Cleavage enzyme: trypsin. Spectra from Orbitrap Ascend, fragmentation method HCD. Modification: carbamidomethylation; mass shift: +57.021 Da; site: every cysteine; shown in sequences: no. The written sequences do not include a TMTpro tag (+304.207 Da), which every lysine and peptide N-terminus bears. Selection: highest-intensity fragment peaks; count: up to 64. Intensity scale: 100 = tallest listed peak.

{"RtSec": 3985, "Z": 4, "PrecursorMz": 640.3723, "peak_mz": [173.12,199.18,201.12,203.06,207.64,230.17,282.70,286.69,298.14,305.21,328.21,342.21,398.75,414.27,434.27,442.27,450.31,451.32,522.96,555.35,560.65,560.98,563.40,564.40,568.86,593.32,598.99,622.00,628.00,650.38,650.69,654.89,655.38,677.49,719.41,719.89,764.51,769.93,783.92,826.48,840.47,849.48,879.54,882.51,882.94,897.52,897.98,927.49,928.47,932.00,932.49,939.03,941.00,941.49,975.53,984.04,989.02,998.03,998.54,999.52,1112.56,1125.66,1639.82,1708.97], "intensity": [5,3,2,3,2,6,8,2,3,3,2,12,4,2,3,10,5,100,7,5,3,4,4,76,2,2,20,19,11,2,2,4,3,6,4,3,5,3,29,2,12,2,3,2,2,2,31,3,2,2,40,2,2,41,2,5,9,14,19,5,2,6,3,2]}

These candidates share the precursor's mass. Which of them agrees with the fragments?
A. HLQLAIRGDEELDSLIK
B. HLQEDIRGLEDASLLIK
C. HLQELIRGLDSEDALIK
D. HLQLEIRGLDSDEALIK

Option A.

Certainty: 0.99
Assigned peaks:
201.12,int SL
203.06,int DS
282.70,y2++
305.21,cleaved tag
342.21,b3++
398.75,b4++
414.27,a1+
434.27,b5++
442.27,b1+
451.32,y1+
522.96,b11+++
555.35,b2+
560.65,b12+++
560.98,b12+++ M+1
564.40,y2+
568.86,b7++
598.99,b13+++
628.00,b14+++
654.89,b9++
677.49,y3+
719.41,b10++
764.51,y4+
783.92,b11++
840.47,b12++
879.54,y5+
897.98,b13++
932.49,b14-H2O++
941.49,b14++
989.02,b15-H2O++
998.03,b15++
998.54,b15++ M+1